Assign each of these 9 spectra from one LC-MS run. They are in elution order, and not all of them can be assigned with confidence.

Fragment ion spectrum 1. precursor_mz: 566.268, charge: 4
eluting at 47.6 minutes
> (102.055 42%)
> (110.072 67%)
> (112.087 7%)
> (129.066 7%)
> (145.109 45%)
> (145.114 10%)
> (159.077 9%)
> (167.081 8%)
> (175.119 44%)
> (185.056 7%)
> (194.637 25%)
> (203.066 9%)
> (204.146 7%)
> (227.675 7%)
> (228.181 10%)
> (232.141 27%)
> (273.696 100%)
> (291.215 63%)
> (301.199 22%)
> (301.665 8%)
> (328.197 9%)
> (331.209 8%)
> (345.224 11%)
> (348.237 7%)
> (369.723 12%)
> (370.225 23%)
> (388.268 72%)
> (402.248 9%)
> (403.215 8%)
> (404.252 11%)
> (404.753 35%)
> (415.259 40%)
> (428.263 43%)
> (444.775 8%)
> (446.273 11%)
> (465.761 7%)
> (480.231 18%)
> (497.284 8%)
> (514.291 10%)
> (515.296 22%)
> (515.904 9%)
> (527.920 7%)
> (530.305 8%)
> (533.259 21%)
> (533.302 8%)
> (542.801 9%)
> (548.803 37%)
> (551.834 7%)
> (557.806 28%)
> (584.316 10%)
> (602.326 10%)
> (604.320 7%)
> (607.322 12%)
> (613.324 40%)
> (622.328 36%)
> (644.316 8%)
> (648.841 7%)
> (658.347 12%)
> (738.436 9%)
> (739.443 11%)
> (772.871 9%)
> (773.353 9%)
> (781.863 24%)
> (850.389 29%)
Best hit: (itraq4)-SLTSSDDAESS(ph)EPERK(itraq4)R
Chance of being right: 75%
Other contenders: (itraq4)-SLTSSDDAES(ph)SEPERK(itraq4)R (25%)
The doubt is over which residue is modified.
Labelled peaks for the leading candidate:
mz,ion
102.055,immonium E
112.087,immonium R-NH3
145.109,tag ion
175.119,y1
204.146,a1
232.141,b1
345.224,b2
415.259,y5^2+
428.263,b3-H2O
446.273,b3
514.291,y7-H3PO4^2+
515.296,b4-H2O
533.302,b4
557.806,y8-H3PO4^2+
602.326,b5-H2O
622.328,y9-H3PO4^2+
772.871,y12-H3PO4^2+
850.389,b7

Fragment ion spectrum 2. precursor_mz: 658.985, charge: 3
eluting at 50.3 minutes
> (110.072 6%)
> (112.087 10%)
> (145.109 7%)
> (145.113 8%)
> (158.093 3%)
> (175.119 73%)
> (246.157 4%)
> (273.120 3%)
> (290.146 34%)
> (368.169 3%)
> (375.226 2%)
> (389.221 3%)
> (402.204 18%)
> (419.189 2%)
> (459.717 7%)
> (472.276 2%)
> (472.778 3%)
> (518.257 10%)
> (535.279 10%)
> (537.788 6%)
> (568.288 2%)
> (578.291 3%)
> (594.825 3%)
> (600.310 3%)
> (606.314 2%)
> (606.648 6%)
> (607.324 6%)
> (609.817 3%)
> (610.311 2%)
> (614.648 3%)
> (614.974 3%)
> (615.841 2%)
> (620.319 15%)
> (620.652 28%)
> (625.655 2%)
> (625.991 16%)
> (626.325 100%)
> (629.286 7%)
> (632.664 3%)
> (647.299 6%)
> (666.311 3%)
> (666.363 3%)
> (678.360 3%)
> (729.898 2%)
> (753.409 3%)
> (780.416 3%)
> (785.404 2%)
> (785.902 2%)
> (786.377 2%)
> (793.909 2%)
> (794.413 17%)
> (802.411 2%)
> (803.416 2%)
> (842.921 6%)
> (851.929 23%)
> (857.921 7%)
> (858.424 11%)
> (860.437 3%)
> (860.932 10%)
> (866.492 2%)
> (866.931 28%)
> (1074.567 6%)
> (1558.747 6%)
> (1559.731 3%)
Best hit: (itraq4)-EK(itraq4)GSSLS(ph)DREVEDR
Chance of being right: 60%
Other contenders: (itraq4)-EK(itraq4)GS(ph)SLSDREVEDR (20%); (itraq4)-EK(itraq4)GSS(ph)LSDREVEDR (15%)
The doubt is over which residue is modified.
Labelled peaks for the leading candidate:
mz,ion
112.087,immonium R-NH3
145.109,tag ion
158.093,y1-NH3
175.119,y1
246.157,a1
273.120,y2-NH3
290.146,y2
389.221,b5^2+
402.204,y6^2+
419.189,y3
459.717,y7^2+
518.257,y4
537.788,b8-H3PO4^2+
615.841,b9-H3PO4^2+
626.325,precursor-H3PO4^3+
629.286,y5-H2O
647.299,y5
666.311,y12-H3PO4^2+
729.898,b11-H3PO4^2+
786.377,y6-NH3
794.413,b12-H3PO4^2+
802.411,y13-H3PO4^2+
851.929,b13-H3PO4^2+
1074.567,b8-H3PO4

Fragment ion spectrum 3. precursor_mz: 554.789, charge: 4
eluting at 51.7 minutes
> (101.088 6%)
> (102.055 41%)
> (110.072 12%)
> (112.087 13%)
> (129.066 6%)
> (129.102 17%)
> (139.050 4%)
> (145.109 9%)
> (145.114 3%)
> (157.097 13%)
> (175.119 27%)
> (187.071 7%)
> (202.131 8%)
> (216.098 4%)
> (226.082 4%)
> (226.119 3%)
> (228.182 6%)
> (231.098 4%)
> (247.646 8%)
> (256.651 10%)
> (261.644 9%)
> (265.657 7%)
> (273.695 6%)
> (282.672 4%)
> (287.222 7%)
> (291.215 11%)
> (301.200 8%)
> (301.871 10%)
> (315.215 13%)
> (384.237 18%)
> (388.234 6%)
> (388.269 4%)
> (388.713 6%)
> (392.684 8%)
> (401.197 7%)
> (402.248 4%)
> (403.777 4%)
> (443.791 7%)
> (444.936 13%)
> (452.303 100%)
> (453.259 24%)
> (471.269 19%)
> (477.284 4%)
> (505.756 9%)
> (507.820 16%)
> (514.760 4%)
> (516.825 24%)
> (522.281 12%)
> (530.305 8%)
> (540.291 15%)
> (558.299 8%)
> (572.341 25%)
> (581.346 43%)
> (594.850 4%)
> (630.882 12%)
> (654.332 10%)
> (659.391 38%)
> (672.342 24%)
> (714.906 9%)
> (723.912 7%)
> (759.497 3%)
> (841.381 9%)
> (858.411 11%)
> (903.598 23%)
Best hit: (itraq4)-GISS(ph)SNEGVEEPSK(itraq4)K(itraq4)R
Chance of being right: 45%
Other contenders: (itraq4)-GIS(ph)SSNEGVEEPSK(itraq4)K(itraq4)R (35%); (itraq4)-GISSS(ph)NEGVEEPSK(itraq4)K(itraq4)R (20%)
The doubt is over which residue is modified.
Labelled peaks for the leading candidate:
mz,ion
102.055,immonium E
112.087,immonium R-NH3
129.102,internal-GV-CO
145.109,tag ion
157.097,internal-GV
175.119,y1
187.071,internal-EG
202.131,b1
287.222,a2
301.871,y5^3+
315.215,b2
384.237,b3-H2O
402.248,b3
403.777,y4^2+
443.791,y5-NH3^2+
452.303,y5^2+
471.269,b4-H3PO4
507.820,y6-H2O^2+
516.825,y6^2+
558.299,b5-H3PO4
572.341,y7-H2O^2+
581.346,y7^2+
630.882,y8^2+
659.391,y9^2+
672.342,y15^3+
714.906,y10-H2O^2+
723.912,y10^2+
858.411,b8-H3PO4
903.598,y5

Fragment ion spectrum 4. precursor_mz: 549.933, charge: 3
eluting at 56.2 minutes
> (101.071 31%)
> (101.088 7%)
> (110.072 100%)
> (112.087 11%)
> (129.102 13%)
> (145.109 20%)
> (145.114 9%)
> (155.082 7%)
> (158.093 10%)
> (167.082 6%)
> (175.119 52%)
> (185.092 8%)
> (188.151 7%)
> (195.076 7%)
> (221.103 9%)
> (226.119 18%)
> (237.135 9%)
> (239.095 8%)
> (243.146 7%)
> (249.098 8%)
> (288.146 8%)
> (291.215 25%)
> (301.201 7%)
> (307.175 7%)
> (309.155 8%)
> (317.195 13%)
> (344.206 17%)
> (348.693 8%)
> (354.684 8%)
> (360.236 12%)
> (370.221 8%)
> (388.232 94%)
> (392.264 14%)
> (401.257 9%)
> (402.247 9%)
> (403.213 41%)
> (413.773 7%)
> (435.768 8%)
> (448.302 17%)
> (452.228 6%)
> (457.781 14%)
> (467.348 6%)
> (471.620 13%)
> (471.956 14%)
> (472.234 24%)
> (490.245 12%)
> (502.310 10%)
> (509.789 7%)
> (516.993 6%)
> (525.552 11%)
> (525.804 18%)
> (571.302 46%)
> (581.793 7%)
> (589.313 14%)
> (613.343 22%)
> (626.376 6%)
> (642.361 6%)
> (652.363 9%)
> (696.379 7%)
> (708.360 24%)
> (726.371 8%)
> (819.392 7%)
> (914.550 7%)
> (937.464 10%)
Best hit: (itraq4)-ATAPQTQHVS(ph)PMR
Chance of being right: 85%
Other contenders: (itraq4)-ATAPQT(ph)QHVSPMR (10%)
The doubt is over which residue is modified.
Bond coverage: 5 of 12
Labelled peaks for the leading candidate:
mz,ion
101.071,immonium Q
110.072,immonium H
112.087,immonium R-NH3
145.109,tag ion
158.093,y1-NH3
175.119,y1
188.151,a1
226.119,internal-PQ
237.135,internal-HV
317.195,b2
354.684,y6-H3PO4^2+
360.236,a3
370.221,b3-H2O
388.232,b3
403.213,y3
472.234,y4-H3PO4
571.302,y5-H3PO4
581.793,y10-H3PO4^2+
613.343,b5
696.379,b6-H2O
708.360,y6-H3PO4
937.464,y8-H3PO4

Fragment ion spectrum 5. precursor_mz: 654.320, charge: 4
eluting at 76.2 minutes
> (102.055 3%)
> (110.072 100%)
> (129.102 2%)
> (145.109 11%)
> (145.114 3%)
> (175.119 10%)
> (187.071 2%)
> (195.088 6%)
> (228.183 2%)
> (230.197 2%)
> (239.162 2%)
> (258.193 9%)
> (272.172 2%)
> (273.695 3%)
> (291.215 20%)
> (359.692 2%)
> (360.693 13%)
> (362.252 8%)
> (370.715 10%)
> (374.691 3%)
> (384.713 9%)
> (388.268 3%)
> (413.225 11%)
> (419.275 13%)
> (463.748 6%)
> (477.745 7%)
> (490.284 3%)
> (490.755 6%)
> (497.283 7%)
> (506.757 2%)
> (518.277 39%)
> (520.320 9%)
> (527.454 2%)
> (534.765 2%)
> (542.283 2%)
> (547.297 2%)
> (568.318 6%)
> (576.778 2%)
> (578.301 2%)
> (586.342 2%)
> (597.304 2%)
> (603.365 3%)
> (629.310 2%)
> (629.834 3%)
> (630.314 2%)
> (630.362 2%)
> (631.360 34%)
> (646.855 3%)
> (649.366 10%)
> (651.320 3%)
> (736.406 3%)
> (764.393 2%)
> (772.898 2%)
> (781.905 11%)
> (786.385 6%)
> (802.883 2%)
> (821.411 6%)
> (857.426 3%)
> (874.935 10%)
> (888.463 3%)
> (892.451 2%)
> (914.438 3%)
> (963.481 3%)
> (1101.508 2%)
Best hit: (itraq4)-LMELHGEGGSS(ph)GK(itraq4)AAGDETGAK(itraq4)
Chance of being right: 50%
Other contenders: (itraq4)-LMELHGEGGS(ph)SGK(itraq4)AAGDETGAK(itraq4) (45%)
The doubt is over which residue is modified.
Labelled peaks for the leading candidate:
mz,ion
102.055,immonium E
110.072,immonium H
145.109,tag ion
187.071,internal-GE
195.088,internal-HG
230.197,a1
258.193,b1
291.215,y1
362.252,y2
384.713,b5^2+
413.225,b6^2+
419.275,y3
477.745,b7^2+
490.284,a3
518.277,b3
520.320,y4
534.765,b9^2+
603.365,a4
631.360,b4
646.855,y11^2+
649.366,y5
764.393,y6
781.905,y15-H3PO4^2+
821.411,y7
874.935,y17-H3PO4^2+
892.451,y8
963.481,y9

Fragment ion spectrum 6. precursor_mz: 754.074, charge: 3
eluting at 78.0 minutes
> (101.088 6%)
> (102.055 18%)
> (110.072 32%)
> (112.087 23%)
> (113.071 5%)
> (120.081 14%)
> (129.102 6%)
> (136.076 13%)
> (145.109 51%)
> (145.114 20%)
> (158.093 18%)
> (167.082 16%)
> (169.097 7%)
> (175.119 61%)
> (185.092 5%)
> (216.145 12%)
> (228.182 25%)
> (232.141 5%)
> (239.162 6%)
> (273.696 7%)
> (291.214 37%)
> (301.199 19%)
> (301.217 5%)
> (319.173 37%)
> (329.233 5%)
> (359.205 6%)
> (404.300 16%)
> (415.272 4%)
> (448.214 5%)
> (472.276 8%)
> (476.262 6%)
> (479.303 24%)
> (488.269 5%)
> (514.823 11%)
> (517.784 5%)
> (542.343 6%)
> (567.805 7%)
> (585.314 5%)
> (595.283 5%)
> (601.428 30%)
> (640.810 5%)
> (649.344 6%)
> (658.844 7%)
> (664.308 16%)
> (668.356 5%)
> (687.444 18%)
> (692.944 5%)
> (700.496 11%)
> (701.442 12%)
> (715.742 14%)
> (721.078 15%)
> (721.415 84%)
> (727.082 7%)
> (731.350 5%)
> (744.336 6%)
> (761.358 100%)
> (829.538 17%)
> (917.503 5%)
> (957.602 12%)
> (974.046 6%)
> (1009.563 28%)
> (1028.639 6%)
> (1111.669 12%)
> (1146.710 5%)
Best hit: (itraq4)-AIK(itraq4)VEQATK(itraq4)PS(ph)FESGR
Chance of being right: 99%
Bond coverage: 13 of 15
Labelled peaks:
mz,ion
102.055,immonium E
112.087,immonium R-NH3
120.081,immonium F
145.109,tag ion
158.093,y1-NH3
175.119,y1
216.145,b1
232.141,y2
301.217,b3^2+
319.173,y3
329.233,b2
415.272,b5^2+
448.214,y4
479.303,b6^2+
514.823,b7^2+
542.343,internal-ATK(itraq4)P
567.805,y9-H3PO4^2+
595.283,y5
601.428,b3
664.308,y6-H3PO4
700.496,b4
701.442,b9^2+
721.415,precursor-H3PO4^3+
761.358,y7-H3PO4
829.538,b5
917.503,y14-H3PO4^2+
957.602,b6
974.046,y15-H3PO4^2+
1028.639,b7
1111.669,b8-H2O

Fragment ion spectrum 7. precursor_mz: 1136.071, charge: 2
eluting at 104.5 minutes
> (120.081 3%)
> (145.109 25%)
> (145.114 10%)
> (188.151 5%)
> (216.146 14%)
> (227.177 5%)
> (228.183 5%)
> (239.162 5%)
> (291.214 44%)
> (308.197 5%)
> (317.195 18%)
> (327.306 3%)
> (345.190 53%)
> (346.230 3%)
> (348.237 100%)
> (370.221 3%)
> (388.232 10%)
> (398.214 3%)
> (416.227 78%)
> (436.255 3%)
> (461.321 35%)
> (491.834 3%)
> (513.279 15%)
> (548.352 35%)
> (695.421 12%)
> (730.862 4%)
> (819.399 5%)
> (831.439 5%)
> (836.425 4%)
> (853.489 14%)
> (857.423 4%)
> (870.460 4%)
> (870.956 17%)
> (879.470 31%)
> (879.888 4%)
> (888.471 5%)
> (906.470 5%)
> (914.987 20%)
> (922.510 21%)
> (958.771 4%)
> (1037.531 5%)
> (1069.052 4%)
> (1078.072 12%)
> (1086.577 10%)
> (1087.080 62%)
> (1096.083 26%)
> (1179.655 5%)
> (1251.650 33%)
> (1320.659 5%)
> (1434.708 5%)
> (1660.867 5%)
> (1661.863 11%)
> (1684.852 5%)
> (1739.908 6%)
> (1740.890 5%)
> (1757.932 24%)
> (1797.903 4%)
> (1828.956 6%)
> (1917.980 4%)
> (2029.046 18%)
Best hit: (itraq4)-AEAPPLQREDS(ph)GTFSLGK(itraq4)
Chance of being right: 99%
Bond coverage: 11 of 17
Labelled peaks:
mz,ion
120.081,immonium F
145.109,tag ion
188.151,a1
216.146,b1
291.214,y1
308.197,internal-PPL
317.195,a2
345.190,b2
348.237,y2
388.232,a3
398.214,b3-H2O
416.227,b3
436.255,internal-PPLQ
461.321,y3
513.279,b4
548.352,y4
695.421,y5
853.489,y7
879.470,y15-H3PO4^2+
914.987,y16-H3PO4^2+
922.510,y8-H3PO4
1037.531,y9-H3PO4
1087.080,precursor-H3PO4^2+
1251.650,b10
1320.659,b11-H3PO4
1660.867,y14-H3PO4
1757.932,y15-H3PO4
1828.956,y16-H3PO4

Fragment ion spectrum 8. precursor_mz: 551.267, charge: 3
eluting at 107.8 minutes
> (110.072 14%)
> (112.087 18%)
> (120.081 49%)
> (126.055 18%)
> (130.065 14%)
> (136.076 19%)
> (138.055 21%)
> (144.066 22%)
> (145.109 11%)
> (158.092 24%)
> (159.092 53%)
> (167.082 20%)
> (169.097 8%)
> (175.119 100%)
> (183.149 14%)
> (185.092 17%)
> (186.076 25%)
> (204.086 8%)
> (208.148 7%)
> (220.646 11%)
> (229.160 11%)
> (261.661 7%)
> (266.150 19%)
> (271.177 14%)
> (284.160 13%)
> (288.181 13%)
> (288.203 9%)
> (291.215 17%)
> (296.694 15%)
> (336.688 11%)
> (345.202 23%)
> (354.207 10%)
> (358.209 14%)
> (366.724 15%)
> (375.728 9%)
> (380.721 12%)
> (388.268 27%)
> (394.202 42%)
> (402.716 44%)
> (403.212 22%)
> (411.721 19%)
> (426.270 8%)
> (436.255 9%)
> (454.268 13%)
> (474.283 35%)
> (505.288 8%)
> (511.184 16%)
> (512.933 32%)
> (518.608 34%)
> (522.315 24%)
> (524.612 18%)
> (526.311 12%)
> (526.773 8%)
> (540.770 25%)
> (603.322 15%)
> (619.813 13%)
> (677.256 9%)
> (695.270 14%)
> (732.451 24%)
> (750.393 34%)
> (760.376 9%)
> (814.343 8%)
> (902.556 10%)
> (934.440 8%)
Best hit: (itraq4)-RRYS(ph)DFEWLR
Chance of being right: 99%
Bond coverage: 6 of 9
Labelled peaks:
mz,ion
112.087,immonium R-NH3
120.081,immonium F
136.076,immonium Y
145.109,tag ion
158.092,y1-NH3
159.092,immonium W
175.119,y1
220.646,b2-NH3^2+
229.160,b2^2+
271.177,y2-NH3
288.203,y2
345.202,b4-H3PO4^2+
402.716,b5-H3PO4^2+
474.283,y3
518.608,precursor-H3PO4^3+
540.770,b7-H3PO4^2+
603.322,y4
750.393,y5
934.440,y7-H3PO4

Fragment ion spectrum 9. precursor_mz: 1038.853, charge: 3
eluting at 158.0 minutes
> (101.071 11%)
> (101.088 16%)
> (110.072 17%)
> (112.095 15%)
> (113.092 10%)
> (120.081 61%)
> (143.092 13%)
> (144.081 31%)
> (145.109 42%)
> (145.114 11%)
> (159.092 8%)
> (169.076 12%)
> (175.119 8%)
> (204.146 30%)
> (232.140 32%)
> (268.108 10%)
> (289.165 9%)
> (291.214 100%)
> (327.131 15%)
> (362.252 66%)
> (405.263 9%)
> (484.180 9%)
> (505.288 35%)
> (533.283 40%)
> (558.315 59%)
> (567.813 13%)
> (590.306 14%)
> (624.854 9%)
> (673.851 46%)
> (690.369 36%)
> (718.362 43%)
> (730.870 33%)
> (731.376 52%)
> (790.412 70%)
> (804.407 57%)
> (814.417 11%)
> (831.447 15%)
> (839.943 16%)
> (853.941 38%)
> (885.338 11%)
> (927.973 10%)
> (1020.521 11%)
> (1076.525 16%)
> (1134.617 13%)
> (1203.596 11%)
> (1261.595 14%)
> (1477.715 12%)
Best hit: (itraq4)-SGPFGQLFRPDNFIFGQTGAGNNWAK(itraq4)
Chance of being right: 90%
Bond coverage: 12 of 25
Labelled peaks:
mz,ion
101.071,immonium Q
120.081,immonium F
145.109,tag ion
159.092,immonium W
204.146,a1
232.140,b1
289.165,b2
291.214,y1
327.131,internal-PDN
362.252,y2
505.288,a4
533.283,b4
567.813,b9^2+
590.306,b5
673.851,b11^2+
690.369,a6
718.362,b6
730.870,b12^2+
731.376,b12^2+ M+1
804.407,b13^2+
814.417,b7-NH3
831.447,b7
1134.617,b9

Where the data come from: In terms of species, the sample is from Mus musculus. Sample details: material: primary astrocytes; extract: singly phosphorylated peptides; fraction: 2. enzyme=trypsin. Measurements were performed with Q Exactive as the instrument.